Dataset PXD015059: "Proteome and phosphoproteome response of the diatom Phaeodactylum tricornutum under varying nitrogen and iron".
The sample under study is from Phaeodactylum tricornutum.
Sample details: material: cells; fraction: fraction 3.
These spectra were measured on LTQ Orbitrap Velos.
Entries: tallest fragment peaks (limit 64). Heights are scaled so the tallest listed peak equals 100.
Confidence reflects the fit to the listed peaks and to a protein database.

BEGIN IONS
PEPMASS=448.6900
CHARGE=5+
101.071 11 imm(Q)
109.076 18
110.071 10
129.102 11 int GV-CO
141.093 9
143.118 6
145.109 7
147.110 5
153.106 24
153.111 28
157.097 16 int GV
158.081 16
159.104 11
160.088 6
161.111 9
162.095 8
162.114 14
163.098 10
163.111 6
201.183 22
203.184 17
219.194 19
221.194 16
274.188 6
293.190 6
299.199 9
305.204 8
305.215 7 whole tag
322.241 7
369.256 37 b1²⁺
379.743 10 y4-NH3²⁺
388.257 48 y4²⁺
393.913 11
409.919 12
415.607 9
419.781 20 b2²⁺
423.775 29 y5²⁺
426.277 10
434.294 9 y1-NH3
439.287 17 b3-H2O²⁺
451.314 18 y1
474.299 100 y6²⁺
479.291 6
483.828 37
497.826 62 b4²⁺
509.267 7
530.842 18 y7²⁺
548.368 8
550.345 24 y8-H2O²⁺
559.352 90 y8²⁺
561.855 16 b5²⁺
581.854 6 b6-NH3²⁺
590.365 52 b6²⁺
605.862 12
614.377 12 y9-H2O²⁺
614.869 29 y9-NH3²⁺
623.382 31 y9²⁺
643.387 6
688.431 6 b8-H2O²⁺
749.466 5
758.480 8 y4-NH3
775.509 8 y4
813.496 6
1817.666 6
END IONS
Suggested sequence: [+304.2054]-K[+304.2054]TGVQGLTAPARK[+304.2054] - 90%
PTMs: an iTRAQ 8-plex tag on the N-terminus, an iTRAQ 8-plex tag on K1 and an iTRAQ 8-plex tag on K13; Elemental formula: C78[13C]21H175N28[15N]3O26; Monoisotopic mass: 2238.3940 Da; Mass error: +8.7 ppm; Share of listed intensity explained: 62%; Backbone bonds with an ion: 9 of 12; Precursor neutral mass: 2238.414 Da; Order not shown by the fragments: G3-V4, P10-R12